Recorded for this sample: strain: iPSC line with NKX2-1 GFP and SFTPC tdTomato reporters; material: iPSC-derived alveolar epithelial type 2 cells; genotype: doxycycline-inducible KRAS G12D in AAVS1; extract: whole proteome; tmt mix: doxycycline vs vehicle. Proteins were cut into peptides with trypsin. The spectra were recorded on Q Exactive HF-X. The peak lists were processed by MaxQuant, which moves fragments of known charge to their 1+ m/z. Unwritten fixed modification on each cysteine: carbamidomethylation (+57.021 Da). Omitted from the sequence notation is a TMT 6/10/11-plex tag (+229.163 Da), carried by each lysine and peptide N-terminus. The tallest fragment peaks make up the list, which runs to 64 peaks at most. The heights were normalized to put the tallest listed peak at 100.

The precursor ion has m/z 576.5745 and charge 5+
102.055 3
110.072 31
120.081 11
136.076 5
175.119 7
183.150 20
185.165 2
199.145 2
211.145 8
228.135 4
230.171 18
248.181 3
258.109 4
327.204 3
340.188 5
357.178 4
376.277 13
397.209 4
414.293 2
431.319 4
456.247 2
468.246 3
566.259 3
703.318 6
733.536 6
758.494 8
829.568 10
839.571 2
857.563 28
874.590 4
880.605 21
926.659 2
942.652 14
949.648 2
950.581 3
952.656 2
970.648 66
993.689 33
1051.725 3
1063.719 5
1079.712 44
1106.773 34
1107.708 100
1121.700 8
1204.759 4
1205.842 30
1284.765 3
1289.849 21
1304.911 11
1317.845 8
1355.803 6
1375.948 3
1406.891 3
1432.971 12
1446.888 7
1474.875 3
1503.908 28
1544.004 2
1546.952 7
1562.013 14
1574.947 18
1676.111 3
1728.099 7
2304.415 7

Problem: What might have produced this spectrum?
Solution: NGKVLHPLEGAVVIIFKK - confident, 99%

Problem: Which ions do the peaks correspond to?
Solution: 102.055 -> imm(E), 110.072 -> imm(H), 120.081 -> imm(F), 183.150 -> int. PL-CO, 199.145 -> int. VV, 211.145 -> int. PL, 228.135 -> int. GAV, 230.171 -> tag ion, 258.109 -> int. EGA, 327.204 -> int. GAVV, 340.188 -> int. PLE, 357.178 -> int. EGAV, 376.277 -> y_1, 397.209 -> int. PLEG, 468.246 -> int. PLEGA, 733.536 -> y_2, 758.494 -> b_3, 829.568 -> a_4, 857.563 -> b_4, 880.605 -> y_3, 942.652 -> a_5, 970.648 -> b_5, 993.689 -> y_4, 1079.712 -> a_6, 1106.773 -> y_5, 1107.708 -> b_6, 1204.759 -> b_7, 1205.842 -> y_6, 1289.849 -> a_8, 1304.911 -> y_7, 1317.845 -> b_8, 1375.948 -> y_8, 1432.971 -> y_9, 1446.888 -> b_9, 1503.908 -> b_10, 1544.004 -> y_10-H2O, 1546.952 -> a_11, 1562.013 -> y_10, 1574.947 -> b_11